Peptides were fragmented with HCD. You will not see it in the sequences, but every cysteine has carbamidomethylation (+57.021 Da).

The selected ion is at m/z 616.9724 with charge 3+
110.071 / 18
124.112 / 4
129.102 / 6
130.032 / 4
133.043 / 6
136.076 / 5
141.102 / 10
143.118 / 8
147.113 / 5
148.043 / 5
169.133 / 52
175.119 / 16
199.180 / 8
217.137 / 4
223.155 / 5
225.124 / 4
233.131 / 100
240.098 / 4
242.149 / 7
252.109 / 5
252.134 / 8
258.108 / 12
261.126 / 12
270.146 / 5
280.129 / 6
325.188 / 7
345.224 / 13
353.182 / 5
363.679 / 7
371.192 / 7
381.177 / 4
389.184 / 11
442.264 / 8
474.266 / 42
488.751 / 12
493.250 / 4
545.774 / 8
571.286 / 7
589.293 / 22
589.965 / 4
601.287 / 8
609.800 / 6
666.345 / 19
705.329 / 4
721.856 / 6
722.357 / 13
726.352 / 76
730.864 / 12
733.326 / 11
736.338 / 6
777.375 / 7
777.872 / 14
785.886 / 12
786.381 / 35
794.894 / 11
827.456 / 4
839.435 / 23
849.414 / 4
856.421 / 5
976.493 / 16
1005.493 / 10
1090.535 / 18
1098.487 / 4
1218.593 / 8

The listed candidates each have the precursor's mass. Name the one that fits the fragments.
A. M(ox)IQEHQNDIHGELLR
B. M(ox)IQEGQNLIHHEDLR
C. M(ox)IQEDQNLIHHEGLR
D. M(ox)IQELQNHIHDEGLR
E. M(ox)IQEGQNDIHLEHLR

M(ox)IQELQNHIHDEGLR, candidate D.

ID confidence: 99%
What each peak is:
imm H 110.07
y1 175.12
a2 233.13
int QE-H2O 240.10
int IQ 242.15
int NH 252.11
int QE 258.11
b2 261.13
b3-CH4SO 325.19
y3 345.22
int IQE-H2O 353.18
y6 2+ 363.68
int IQE 371.19
b3 389.18
y4 474.27
y8 2+ 488.75
int LQNH 493.25
y9 2+ 545.77
y5-H2O 571.29
y5 589.29
y10-NH3 2+ 601.29
y10 2+ 609.80
y11 2+ 666.35
y12-H2O 2+ 721.86
y12-NH3 2+ 722.36
y6 726.35
y12 2+ 730.86
y13-H2O 2+ 785.89
y13-NH3 2+ 786.38
y13 2+ 794.89
y7 839.44
y8 976.49
y9 1090.54
y10 1218.59